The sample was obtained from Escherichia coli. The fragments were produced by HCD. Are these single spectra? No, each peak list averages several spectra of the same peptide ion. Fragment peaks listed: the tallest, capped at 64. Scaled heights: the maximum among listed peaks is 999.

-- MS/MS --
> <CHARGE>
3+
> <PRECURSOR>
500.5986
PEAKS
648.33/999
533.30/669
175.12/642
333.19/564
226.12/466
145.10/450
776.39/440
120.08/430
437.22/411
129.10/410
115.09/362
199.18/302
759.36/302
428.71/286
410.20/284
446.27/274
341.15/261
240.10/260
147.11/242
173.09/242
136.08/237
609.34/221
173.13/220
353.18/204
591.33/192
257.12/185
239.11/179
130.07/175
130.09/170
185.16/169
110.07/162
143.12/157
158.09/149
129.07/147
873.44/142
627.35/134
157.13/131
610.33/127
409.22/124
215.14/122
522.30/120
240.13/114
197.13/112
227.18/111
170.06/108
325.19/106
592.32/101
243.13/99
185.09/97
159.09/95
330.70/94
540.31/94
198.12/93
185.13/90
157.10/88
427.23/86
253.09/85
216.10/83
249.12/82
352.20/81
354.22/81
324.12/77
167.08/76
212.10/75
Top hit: QQLGLSPQDSLGTR (99%)
Modifications: none
Calculated monoisotopic mass: 1498.7740 Da
Share of listed intensity explained: 57%
Cleavages seen: 10 of 13
Protein match: Penicillin-binding protein activator LpoB (lpoB, P0AB38)
Residues: 148-161
Annotation: y6 (648.33), y5 (533.30), y1 (175.12), y3 (333.19), int(PQ) (226.12), y7 (776.39), y8(2+) (437.22), y7-NH3 (759.36), y8-NH3(2+) (428.71), b4-NH3 (410.20), y4 (446.27), int(PQD) (341.15), b2-NH3 (240.10), b6-H2O (609.34), b3-NH3 (353.18), b2 (257.12), b2-H2O (239.11), y1-NH3 (158.09), y8 (873.44), b6 (627.35), b4-H2O (409.22), b5-H2O (522.30), int(SP) (185.09), b5 (540.31), int(PQ-CO) (198.12), int(SP-CO) (157.10), b4 (427.23), b3-H2O (352.20), int(SP-H2O) (167.08)